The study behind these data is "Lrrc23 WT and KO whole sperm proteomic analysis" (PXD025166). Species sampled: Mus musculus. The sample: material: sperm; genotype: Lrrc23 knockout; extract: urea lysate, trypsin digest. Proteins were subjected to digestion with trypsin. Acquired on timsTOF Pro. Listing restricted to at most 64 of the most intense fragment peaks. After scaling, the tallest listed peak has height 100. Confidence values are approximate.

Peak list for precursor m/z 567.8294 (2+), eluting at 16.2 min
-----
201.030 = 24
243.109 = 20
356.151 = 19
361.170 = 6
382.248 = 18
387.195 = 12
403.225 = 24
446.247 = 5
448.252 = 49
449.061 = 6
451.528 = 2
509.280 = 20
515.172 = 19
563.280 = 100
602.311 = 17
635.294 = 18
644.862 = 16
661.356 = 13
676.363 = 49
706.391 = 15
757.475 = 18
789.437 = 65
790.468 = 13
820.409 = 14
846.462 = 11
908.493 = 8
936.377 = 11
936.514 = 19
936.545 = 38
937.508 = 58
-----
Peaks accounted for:
y(4)	563.280
y(5)	676.363
y(3)	448.252
y(7)	936.514
Assignment: VVFLIDPFK(cam)
Assignment confidence: weak, 45%
Lower-ranked matches: VVFLID(cam)PFK (very weak, 5%)
The doubt is over which residue is modified.